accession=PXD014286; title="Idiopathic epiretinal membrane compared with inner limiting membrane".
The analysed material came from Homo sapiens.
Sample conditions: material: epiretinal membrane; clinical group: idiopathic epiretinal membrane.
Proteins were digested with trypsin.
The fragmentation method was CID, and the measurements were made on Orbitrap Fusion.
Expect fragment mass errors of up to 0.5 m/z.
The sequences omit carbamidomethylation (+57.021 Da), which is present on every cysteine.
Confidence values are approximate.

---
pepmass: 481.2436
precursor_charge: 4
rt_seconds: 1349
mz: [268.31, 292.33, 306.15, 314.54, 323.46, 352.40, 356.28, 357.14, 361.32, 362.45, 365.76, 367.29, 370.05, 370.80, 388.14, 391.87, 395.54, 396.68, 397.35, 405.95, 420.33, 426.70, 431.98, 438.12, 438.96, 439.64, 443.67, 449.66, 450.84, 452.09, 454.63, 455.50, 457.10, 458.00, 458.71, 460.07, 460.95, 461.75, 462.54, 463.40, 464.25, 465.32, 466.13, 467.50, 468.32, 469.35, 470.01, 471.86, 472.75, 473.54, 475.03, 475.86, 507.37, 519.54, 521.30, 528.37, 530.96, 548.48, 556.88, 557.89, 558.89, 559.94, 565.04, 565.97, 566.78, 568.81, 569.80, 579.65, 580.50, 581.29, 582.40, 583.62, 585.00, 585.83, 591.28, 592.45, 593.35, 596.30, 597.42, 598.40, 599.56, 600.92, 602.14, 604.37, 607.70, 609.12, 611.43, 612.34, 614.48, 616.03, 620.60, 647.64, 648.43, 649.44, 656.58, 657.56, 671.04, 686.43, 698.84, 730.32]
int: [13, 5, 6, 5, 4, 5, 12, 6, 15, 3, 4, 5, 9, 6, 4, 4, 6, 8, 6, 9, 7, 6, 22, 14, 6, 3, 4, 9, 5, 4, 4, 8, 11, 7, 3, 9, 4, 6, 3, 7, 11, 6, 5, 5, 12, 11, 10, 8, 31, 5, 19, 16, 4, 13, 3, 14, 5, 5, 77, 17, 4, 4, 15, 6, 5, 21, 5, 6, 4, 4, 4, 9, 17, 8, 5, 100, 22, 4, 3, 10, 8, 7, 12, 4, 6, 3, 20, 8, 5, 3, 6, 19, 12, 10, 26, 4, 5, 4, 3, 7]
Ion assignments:
y8²⁺: 528.37
y9²⁺: 556.88
y10²⁺: 592.45
y11²⁺: 656.58
b5: 611.43
b7²⁺: 405.95
b5 M+1: 612.34
Proposed peptide: TQHIMQAGQTLHLQCR
P(correct): 99%
Next best: none
Mods: only the fixed ones; Elemental formula: C79H132N28O24S2; Explained intensity: 26%; Cleavages seen: 4 of 15; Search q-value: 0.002; From protein: Vascular endothelial growth factor receptor 1 (FLT1, P17948); Location: 39-54; Protein's organism: Homo sapiens